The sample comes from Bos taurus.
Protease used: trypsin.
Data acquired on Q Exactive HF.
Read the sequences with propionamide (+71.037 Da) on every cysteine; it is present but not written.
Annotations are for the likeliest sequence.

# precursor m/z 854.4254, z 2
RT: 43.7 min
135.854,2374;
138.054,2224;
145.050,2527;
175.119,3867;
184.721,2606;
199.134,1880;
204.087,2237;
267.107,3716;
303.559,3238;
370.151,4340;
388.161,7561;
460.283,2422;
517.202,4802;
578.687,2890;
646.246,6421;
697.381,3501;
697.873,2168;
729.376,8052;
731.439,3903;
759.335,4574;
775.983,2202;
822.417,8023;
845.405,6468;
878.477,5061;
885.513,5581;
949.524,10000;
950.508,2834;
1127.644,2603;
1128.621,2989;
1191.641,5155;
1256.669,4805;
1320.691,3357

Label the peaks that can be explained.
175.12  y1 +R
460.28  y4 +TAL
731.44  y7 +ATV
878.48  y8 +M[Oxidation]
949.52  y9 +A
1191.64  y11 +EI
1320.69  y12 +E
729.38  y13++ +H
388.16  b3 +YSH
517.20  b4 +E
646.25  b5 +E
759.34  b6 +I
885.51  y9-CH4SO
1127.64  y11-CH4SO
370.15  b3-H2O
845.41  parent-H2O++
267.11  internal-HE

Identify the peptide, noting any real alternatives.
YSHEEIAM[Oxidation]ATVTALR
Estimated confidence: very high
Close rivals: none close

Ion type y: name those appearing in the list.
y1, y4, y7, y8, y9, y11, y12 and y13.

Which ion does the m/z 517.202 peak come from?
That's b4 at m/z 517.202, in other words the first 4 residues (YSHE), charge 1+.

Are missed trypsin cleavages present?
Missed cleavages: none.